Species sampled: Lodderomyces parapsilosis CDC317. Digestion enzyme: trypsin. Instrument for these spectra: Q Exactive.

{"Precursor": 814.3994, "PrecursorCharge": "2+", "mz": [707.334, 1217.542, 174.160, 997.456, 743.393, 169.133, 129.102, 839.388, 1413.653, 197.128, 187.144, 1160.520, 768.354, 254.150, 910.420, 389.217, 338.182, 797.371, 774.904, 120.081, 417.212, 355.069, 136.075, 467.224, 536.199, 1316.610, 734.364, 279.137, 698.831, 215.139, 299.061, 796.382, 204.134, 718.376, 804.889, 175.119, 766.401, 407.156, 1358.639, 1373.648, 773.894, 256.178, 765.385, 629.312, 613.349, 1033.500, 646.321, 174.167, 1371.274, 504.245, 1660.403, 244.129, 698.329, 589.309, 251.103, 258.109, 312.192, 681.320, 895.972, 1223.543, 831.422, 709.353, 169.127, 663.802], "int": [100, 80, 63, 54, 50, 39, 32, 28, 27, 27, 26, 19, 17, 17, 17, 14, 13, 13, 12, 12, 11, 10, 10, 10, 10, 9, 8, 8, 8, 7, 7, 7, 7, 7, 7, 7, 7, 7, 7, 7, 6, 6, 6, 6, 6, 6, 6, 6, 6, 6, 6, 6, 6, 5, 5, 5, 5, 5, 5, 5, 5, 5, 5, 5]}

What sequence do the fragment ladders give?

At charge 2+, a precursor m/z of 814.3994 gives a neutral mass of 1626.784 Da.

y series read C-terminus first; origin at water plus a proton (19.018):
y1 175.119: +156.101 = R
y2 338.182: +163.063 = Y
y3 467.224: +129.042 = E
y5 681.320: +214.096 = possibly D + V
y6 768.354: +87.034 = S
y7 839.388: +71.034 = A
y8 910.420: +71.032 = A
y9 997.456: +87.036 = S
y10 1160.520: +163.064 = Y
y11 1217.542: +57.022 = G
y12 1316.610: +99.068 = V
y13 1413.653: +97.043 = P
Intact peptide (MH+) less the final y ion: 214.14 = possibly L/I + T

Stepping through the b ions from the N-terminus, beginning from a proton (1.007):
b2 215.139: +214.132 = possibly L/I + T
b3 312.192: +97.053 = P
b? 718.376: +406.184 = a gap, not read here

Reading, N- to C-terminus: {214.132}PVGYSAAS{214.096}EYR (unresolved stretches are given as masses).

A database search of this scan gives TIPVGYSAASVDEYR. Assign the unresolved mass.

TI weighs 214.132, for the gap of 214.132.
VD weighs 214.095, for the gap of 214.096.
Total: 1626.789 Da calculated, 1626.784 Da from the precursor.

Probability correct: 99%
Ions assigned: imm. Y = 136.075 | y1+ = 175.119 | a2+ = 187.144 | b2-H2O+ = 197.128 | b2+ = 215.139 | int(YS) = 251.103 | int(PVG) = 254.150 | b3+ = 312.192 | y2+ = 338.182 | int(PVGY) = 417.212 | y3+ = 467.224 | int(PVGYS) = 504.245 | y5+ = 681.320 | y13-H2O++ = 698.329 | y13-H2O++ isotope = 698.831 | y13++ = 707.334 | b7+ = 718.376 | y6+ = 768.354 | y7+ = 839.388 | y8+ = 910.420 | y9+ = 997.456 | y10+ = 1160.520 | y11+ = 1217.542 | y12+ = 1316.610 | y13+ = 1413.653